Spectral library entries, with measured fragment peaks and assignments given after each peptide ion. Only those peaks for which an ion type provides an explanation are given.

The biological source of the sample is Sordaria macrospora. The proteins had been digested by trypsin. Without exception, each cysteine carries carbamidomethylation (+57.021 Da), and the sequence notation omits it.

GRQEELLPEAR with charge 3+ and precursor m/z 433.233
102.055	4	immonium E
158.093	2	y1-NH3
175.119	8	y1
197.103	2	b2-NH3
199.108	3	PE-CO internal
214.130	2	b2
227.102	4	PE internal
229.130	2	y2-NH3
236.629	23	y4(2+)
246.156	36	y2
298.140	1	PEA internal
357.184	3	b6(2+)
375.198	9	y3
454.242	2	y4-H2O
455.222	6	y4-NH3
471.231	9	b4
472.251	100	y4
572.279	5	a5
585.335	8	y5
600.273	49	b5
685.363	15	a6
695.353	1	b6-H2O
698.417	3	y6
713.357	71	b6
798.447	9	a7
826.441	10	b7
Chance of being right: 99%

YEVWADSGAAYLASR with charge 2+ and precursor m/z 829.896
136.076	15	immonium Y
159.092	13	immonium W
175.120	5	y1
258.124	4	WA internal
258.161	8	VW-CO internal
262.151	5	y2
265.118	29	a2
286.155	11	VW internal
293.113	83	b2
333.187	8	y3
357.193	3	VWA internal
373.151	3	WAD internal
392.181	23	b3
446.272	7	y4
578.261	7	b4
609.339	11	y5
649.299	4	b5
680.374	13	y6
751.411	8	y7
808.433	26	y8
895.463	57	y9
992.473	4	y10-H2O
1010.487	73	y10
1063.511	5	y11-H2O
1081.530	100	y11
1249.587	3	y12-H2O
1267.607	83	y12
1366.675	22	y13
Chance of being right: 99%